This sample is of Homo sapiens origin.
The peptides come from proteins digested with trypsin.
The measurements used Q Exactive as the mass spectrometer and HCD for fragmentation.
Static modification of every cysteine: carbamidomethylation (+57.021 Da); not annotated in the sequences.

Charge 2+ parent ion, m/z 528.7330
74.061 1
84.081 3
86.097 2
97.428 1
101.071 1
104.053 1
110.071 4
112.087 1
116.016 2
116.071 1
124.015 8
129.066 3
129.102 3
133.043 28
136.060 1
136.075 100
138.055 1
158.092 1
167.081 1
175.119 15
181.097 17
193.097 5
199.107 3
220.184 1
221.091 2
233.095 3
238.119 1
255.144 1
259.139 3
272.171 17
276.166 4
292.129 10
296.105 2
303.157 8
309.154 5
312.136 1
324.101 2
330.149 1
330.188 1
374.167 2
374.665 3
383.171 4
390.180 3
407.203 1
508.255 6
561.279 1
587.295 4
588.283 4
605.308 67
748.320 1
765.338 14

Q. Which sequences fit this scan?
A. AGYCPTMTR
Certainty: 99%

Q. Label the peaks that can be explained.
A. imm. T = 74.061, a2 = 101.071, imm. M = 104.053, imm. R-NH3 = 112.087, b2 = 129.066, imm. C(cam) = 133.043, imm. Y = 136.075, y1-NH3 = 158.092, y1 = 175.119, internal PT-H2O = 181.097, internal GY-CO = 193.097, internal PT = 199.107, internal GY = 221.091, internal TM = 233.095, y2-NH3 = 259.139, y2 = 276.166, b3 = 292.129, internal YC-CO = 296.105, y5^2+ = 303.157, internal PTM-H2O = 312.136, internal YC = 324.101, internal PTM = 330.149, y6-H2O^2+ = 374.167, y6^2+ = 383.171, y3-NH3 = 390.180, y3 = 407.203, y4 = 508.255, y5-H2O = 587.295, y5-NH3 = 588.283, y5 = 605.308, y6 = 765.338

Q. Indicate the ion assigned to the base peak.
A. mz=136.075; ion=imm. Y; description=the immonium ion of tyrosine

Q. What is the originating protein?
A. Choriogonadotropin subunit beta variant 1 (CGB1, A6NKQ9), residues 85 to 93; number of other genes with the same peptide: 3.

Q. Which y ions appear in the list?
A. y1, y2, y3, y4, y5 and y6.

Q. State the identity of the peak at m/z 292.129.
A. It is b3 at m/z 292.129: the first 3 residues (AGY), charge 1+.